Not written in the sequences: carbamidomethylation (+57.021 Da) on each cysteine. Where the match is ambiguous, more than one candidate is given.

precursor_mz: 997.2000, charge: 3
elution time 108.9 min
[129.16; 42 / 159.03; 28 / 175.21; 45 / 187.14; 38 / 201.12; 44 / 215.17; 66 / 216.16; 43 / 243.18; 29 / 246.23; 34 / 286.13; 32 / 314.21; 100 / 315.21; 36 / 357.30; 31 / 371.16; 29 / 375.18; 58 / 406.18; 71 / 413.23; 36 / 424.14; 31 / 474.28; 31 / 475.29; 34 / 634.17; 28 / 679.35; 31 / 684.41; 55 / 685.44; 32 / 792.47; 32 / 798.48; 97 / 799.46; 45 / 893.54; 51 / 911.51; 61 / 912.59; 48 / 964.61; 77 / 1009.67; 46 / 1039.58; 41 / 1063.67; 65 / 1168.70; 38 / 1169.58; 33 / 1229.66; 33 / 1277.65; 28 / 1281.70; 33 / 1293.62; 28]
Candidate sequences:
* LGLNAGKPITSSTLTEEDVVATIEYLVR (high)
Chemical formula: C132H221N33O45 | Monoisotopic mass: 2988.6019 Da | Precursor error: -7.9 ppm | Order not fixed by the main ion series: L1-K7, P8-E17, D18-V19, E24-V27
Peaks accounted for:
175.21	y1
679.35	y5
792.47	y6
893.54	y7
964.61	y8
1063.67	y9
1277.65	y11
1168.70	y21^2
1293.62	b25-18^2 or b25-17^2

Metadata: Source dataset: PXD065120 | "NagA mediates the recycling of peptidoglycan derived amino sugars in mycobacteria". Species of origin: Mycolicibacterium smegmatis. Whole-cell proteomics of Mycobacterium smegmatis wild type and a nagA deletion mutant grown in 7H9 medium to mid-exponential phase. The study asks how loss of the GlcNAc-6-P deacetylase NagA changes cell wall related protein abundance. Cells grown in 7H9 to OD600 0.8, lysed by lysozyme, bead-beating and sonication; proteins run briefly on SDS-PAGE, in-gel trypsin digestion; nanoLC on Orbitrap Fusion, HCD, label-free. The sample: material: whole cells; medium: Middlebrook 7H9; time: mid-exponential phase (OD600 0.8); genotype: wild type. Proteolytic enzyme: trypsin. The mass spectrometer used for acquisition was Orbitrap Fusion. The fragment scans are low resolution (about ±0.5 m/z).